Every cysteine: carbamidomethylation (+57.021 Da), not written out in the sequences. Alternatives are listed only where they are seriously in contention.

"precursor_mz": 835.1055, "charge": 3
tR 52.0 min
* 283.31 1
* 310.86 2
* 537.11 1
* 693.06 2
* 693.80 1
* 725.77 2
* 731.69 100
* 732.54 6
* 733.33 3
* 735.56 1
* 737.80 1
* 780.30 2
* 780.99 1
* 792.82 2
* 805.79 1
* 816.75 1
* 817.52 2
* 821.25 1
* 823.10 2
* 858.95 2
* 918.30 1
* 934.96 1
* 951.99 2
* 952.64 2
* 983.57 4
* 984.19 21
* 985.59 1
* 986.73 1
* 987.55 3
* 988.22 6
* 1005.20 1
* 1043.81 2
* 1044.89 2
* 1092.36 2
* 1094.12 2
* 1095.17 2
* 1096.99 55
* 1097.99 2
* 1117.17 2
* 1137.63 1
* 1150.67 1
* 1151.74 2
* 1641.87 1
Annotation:
m/z 1641.87: y14
m/z 984.19: y17^2+
m/z 1096.99: y19^2+
m/z 731.69: y19^3+
m/z 725.77: y19-H2O^3+
Best match: YFPEPDLPGLTISQEWIDRVK
Reliability: low, 60%
Not ruled out: -
Observed mass: 2502.295 Da

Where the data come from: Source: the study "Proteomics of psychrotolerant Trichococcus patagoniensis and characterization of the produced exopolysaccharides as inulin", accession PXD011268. Species of origin: Trichococcus patagoniensis. Sample details: strain: DSM 18806T; material: cells; treatment: growth at 0 °C; extract: French press lysate, in-gel tryptic digest; fraction: gel slice c. The digesting enzyme was trypsin. The instrument was LTQ Orbitrap, and the fragmentation method was CID. Fragment tolerance: 0.5 m/z.